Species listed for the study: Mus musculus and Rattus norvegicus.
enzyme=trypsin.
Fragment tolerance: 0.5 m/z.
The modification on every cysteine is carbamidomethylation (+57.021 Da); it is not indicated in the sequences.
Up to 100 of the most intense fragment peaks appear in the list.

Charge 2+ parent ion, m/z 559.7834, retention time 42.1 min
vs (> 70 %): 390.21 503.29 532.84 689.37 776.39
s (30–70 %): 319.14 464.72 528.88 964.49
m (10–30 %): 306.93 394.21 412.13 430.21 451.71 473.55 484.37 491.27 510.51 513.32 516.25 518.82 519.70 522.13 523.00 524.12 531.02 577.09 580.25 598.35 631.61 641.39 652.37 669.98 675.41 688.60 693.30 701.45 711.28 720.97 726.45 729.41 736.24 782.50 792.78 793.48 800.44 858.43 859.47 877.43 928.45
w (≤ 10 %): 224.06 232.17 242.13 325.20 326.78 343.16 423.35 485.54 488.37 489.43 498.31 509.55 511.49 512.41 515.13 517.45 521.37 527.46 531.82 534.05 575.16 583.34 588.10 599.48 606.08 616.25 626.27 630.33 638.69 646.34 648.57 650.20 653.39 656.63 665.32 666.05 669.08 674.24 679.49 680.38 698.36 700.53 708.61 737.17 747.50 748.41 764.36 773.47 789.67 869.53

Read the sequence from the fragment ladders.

Neutral precursor mass: 1117.552 Da, from m/z 559.7834 at charge 2+.

Series: y; read from: C-terminus; start: water plus a proton (19.018):
y2 232.17: +213.15 = a gap that may be G + R, or N + V (this step gives no order)
y3 319.14: +86.97 = S
y4 390.21: +71.07 = A
y5 503.29: +113.08 = L/I
y6 689.37: +186.08 = W
y7 776.39: +87.02 = S
y8 877.43: +101.04 = T
y9 964.49: +87.06 = S
From the last y ion up to MH+: 154.07 = a gap that may be G + P (this step gives no order)

Take a proton (1.007) as the start and read the b series from the N-terminus:
b? 242.13: +241.12 = a gap that may be K/Q + L/I (this step gives no order)
b? 343.16: +101.03 = T
b? 430.21: +87.05 = S
b? 616.25: +186.04 = W
b? 729.41: +113.16 = L/I
b? 800.44: +71.03 = A
Subtract the last b ion from the whole peptide (MH+, less water): 300.11 = a gap that may be H + Y, or N + W (this step gives no order)

Sequence with mass gaps: [154.07]STSWLAS[213.15]. L is written for L/I.

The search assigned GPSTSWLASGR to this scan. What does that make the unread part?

GP accounts for the 154.07 gap (calc. 154.074).
GR accounts for the 213.15 gap (calc. 213.123).
The peptide's calculated mass is 1117.552 Da.

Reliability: 0.99
Interpreted peaks: {"b3-H2O": 224.06, "y2": 232.17, "b3": 242.13, "y3": 319.14, "b4-H2O": 325.20, "b4": 343.16, "y4": 390.21, "b5-H2O": 412.13, "b5": 430.21, "y5": 503.29, "b6": 616.25, "y6": 689.37, "b7": 729.41, "y7": 776.39, "b8": 800.44, "y8-H2O or a9": 859.47, "b9-H2O": 869.53, "y8": 877.43, "y9": 964.49}